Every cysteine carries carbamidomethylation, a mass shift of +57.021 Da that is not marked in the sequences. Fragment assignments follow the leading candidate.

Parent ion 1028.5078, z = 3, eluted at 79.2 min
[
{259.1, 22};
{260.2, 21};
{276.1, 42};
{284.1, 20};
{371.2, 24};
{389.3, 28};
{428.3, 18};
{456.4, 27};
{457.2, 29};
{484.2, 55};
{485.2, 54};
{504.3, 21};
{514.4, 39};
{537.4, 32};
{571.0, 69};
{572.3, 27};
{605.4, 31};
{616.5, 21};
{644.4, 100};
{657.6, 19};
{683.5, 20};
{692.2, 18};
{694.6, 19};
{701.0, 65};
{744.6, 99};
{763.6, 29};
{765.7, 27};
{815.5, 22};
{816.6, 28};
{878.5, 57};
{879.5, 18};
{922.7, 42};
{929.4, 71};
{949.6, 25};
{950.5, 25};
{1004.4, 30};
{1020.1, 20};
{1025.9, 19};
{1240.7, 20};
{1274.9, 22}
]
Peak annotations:
276.1,y2
389.3,y3
504.3,y4
605.4,y5
763.6,y7
878.5,y8
949.6,y9
1240.7,y11
616.5,b6
744.6,b7
514.4,b10^2
571.0,b11^2
644.4,b12^2
701.0,b13^2
922.7,b18^2
259.1,y2-17
371.2,y3-18
1020.1,y19-18^2
879.5,y8 isotope
Best candidate: ATDRTAQPGELFLIDSGAQYADGTTDITR - 0.99
Molecular formula: C131H207N37O49 | Calculated mass: 3082.4843 Da | Cleavages seen: 14 of 28 | From protein: Aminopeptidase (TK0001_0833, A0A2N9AJ98) | Taxon: Methylorubrum extorquens | Neutral mass: 3082.502 Da | Order taken from the database: A1-A6, P8-E10, I14-A18, Q19-Y20, G23-T24, T28-R29

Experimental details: Source organism: Methylorubrum extorquens PA1. Conditions of this sample: strain: PA1; material: bacterial cells. Digest: trypsin. Spectra from Orbitrap Fusion, fragmentation method HCD. Fragment tolerance: 0.5 m/z.